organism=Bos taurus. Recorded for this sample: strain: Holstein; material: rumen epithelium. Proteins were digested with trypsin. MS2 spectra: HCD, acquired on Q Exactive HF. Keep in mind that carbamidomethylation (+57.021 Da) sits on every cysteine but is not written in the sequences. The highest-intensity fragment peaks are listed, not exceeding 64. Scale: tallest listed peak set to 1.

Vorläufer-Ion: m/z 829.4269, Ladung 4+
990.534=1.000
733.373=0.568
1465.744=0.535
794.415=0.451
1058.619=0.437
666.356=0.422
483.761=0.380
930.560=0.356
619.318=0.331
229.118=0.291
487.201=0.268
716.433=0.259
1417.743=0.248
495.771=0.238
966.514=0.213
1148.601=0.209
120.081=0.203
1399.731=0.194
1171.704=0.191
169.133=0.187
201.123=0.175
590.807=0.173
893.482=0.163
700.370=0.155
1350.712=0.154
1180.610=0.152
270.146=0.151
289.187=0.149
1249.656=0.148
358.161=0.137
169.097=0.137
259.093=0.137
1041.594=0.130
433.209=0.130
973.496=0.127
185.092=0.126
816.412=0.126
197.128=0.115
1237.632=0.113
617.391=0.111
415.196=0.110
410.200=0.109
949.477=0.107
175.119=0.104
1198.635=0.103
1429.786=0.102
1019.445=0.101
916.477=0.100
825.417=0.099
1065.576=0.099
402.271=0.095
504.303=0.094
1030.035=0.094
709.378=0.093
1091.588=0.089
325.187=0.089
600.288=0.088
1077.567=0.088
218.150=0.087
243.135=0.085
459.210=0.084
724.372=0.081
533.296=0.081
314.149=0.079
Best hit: RPIHLSFDVDGLDPSFTPATGTPVQGGLTYR
Conf.: 0.99
Alternative assignments: nothing close
Mods: none
Share of listed intensity explained: 72%
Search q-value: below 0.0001
Protein match: Arginase-1 (ARG1, Q2KJ64)
Position in protein: 225-255
Taxon: Bos taurus
What each peak is: 120.081 Imm-F, 169.097 internal-PA, 169.133 internal-PV-CO, 175.119 y1, 185.092 internal-PS, 197.128 internal-PV, 201.123 internal-LS, 229.118 internal-LD, 270.146 internal-TPA, 325.187 internal-PVQ, 433.209 internal-PSFT, 483.761 b8²⁺, 495.771 y9²⁺, 504.303 b4, 533.296 b9²⁺, 590.807 b10²⁺, 617.391 b5, 619.318 b11²⁺, 666.356 y6, 700.370 y14-H2O²⁺, 709.378 y14²⁺, 724.372 b13-H2O²⁺, 733.373 b13²⁺, 794.415 y7, 816.412 b15-H2O²⁺, 825.417 b15²⁺, 893.482 y8, 916.477 y18-H2O²⁺, 949.477 b17²⁺, 966.514 b8, 990.534 y9, 1065.576 b9, 1091.588 y10, 1148.601 y11, 1180.610 b10, 1237.632 b11, 1249.656 y12, 1350.712 b12, 1399.731 y14-H2O, 1417.743 y14, 1465.744 b13